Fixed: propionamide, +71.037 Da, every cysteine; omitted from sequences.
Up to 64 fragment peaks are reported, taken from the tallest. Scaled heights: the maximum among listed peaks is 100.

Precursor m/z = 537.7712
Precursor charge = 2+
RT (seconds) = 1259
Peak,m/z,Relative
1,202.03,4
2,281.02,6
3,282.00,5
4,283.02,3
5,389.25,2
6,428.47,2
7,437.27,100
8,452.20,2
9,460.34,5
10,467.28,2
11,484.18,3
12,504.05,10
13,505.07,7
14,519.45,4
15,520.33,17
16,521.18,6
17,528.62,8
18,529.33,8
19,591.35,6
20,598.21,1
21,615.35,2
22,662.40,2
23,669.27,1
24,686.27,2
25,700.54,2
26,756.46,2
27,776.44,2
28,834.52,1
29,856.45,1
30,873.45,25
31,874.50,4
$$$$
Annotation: 389.25 y3 +TIR, 460.34 y4 +A, 591.35 y5 +M, 662.40 y6 +A, 776.44 y7 +N, 873.45 y8 +P, 437.27 y8²⁺, 202.03 b2 +SN, 484.18 b5 +PNA, 615.35 b6 +M, 686.27 b7 +A, 856.45 y8-NH3, 281.02 b3-H2O, 467.28 b5-NH3, 598.21 b6-NH3, 669.27 b7-NH3, 874.50 y8 13C
Candidate: SNPNAMATIR
Confidence in the match: near certain, 99%
Calculated monoisotopic mass: 1073.5288 Da; Mass error: -0.9 ppm; Matched intensity: 68%; Cleavages seen: 6 of 9; Observed mass: 1073.528 Da

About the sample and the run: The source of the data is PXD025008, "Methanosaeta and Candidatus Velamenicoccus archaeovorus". The sample: run type: fraction series; organism: Methanosaeta and Candidatus Velamenicoccus archaeovorus (enrichment culture); material: cells; medium: methanogenic medium with limonene as carbon source; extract: 10 000 S pellet (10kS cells); fraction: gel slice 02. Peptides were produced with trypsin as the protease. How were the spectra acquired? On LTQ Orbitrap Velos, using CID. Fragment tolerance: 0.5 m/z.